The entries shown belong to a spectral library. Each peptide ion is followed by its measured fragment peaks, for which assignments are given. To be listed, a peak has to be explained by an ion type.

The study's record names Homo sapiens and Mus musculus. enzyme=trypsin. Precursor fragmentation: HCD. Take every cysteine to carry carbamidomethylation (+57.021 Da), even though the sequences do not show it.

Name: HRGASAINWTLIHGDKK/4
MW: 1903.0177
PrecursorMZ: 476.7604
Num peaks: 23
110.071 55 imm H
129.102 99 y1-H2O
130.086 39 y1-NH3
147.113 79 y1
159.091 61 imm W
255.134 15 b5++
275.208 38 y2
281.644 14 b6-H2O++
290.651 42 b6++
310.115 16 HGD internal
404.212 40 b8++
447.257 24 y4
497.255 15 b9++
509.260 14 b5
538.776 14 b10-H2O++
580.294 100 b6
584.314 47 y5
606.331 18 y10++
693.375 31 b7
697.407 31 y6
807.408 26 b8
810.480 26 y7
911.525 32 y8
Confidence: 99%

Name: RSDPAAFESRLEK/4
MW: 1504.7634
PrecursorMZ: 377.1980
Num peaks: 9
120.081 100 imm F
129.102 46 y1-H2O
130.086 15 y1-NH3
147.113 22 y1
359.164 17 b3
454.746 7 y7++
456.220 8 b4
490.263 6 y8++
761.413 6 y6
Confidence: 99%

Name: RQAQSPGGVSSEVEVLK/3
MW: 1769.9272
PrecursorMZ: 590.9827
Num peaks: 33
129.102 33 y1-H2O
130.086 12 y1-NH3
147.076 6 SS-CO internal
147.113 26 y1
155.081 11 PG internal
175.070 8 SS internal
189.087 16 SE-CO internal
212.103 16 PGG internal
217.082 17 SE internal
229.118 7 EV internal
260.197 16 y2
286.150 7 b5++
356.200 8 b3
359.264 10 y3
363.188 10 b7++
391.696 10 b8++
398.201 8 PGGVS internal
484.262 23 b4
488.307 11 y4
543.298 18 y11-H2O++
553.281 14 b5-H2O
571.295 65 b5
587.376 17 y5
600.830 13 y12++
716.416 23 y6
725.369 15 b7
765.356 6 b8-NH3
782.389 100 b8
803.451 36 y7
853.467 19 a9
881.456 26 b9
890.483 93 y8
1103.595 14 y11
Confidence: 99%